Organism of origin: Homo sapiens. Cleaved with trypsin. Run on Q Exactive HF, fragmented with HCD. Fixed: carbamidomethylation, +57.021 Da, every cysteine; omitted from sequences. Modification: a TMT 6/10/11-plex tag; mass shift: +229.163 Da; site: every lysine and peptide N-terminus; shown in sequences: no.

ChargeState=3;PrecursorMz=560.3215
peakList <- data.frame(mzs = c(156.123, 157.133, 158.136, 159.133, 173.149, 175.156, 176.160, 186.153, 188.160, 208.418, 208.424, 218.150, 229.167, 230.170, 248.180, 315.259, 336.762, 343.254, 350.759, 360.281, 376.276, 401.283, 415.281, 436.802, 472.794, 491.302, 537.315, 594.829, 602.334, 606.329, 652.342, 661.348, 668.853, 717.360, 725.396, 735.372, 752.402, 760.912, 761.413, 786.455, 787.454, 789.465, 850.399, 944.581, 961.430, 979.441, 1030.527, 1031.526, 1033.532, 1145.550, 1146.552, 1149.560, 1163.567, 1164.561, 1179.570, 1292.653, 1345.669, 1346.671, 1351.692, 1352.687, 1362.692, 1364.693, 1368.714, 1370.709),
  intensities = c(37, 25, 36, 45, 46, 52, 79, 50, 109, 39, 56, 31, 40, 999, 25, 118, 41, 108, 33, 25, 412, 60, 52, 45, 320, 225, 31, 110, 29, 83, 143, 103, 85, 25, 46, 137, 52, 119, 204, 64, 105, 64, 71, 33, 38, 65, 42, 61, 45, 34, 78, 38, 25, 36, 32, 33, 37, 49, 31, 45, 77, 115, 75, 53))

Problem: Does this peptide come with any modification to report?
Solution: None to report.

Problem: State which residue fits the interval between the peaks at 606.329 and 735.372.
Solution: The two peaks differ by 129.043; this matches glutamate (E), residue mass 129.043.

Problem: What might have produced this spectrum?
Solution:
  IKEDEDDK (99%)

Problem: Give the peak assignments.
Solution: 230.170 [whole tag] | 315.259 [a1] | 343.254 [b1] | 350.759 [b2++] | 376.276 [y1] | 415.281 [b3++] | 472.794 [b4++] | 491.302 [y2] | 537.315 [b5++] | 594.829 [b6++] | 602.334 [internal-KED] | 606.329 [y3] | 652.342 [b7++] | 668.853 [y7++] | 717.360 [y4-H2O] | 735.372 [y4] | 850.399 [y5] | 944.581 [b4] | 961.430 [y6-H2O] | 979.441 [y6]

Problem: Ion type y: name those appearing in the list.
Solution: y1, y2, y3, y4, y5, y6 and y7.